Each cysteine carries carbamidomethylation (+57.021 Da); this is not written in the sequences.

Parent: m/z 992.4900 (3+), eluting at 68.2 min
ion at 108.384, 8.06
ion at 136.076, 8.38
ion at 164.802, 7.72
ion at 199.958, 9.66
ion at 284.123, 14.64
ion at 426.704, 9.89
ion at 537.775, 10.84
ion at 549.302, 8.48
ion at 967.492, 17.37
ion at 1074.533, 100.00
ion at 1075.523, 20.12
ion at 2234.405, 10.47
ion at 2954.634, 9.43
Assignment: NLQLLMDRVDEMSQDIVKYNTYMR
Chance of being right: 0.60
Lower-ranked matches: none of these - 0.40
Annotated peaks: 136.076 [Imm-Y], 537.775 [y8(2+)], 967.492 [b8-NH3], 1074.533 [y8]

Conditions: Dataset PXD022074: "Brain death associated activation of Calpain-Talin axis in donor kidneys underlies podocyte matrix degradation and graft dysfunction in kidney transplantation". Organism: Homo sapiens. Proteins were subjected to digestion with trypsin. Note that the instrument was Q Exactive HF.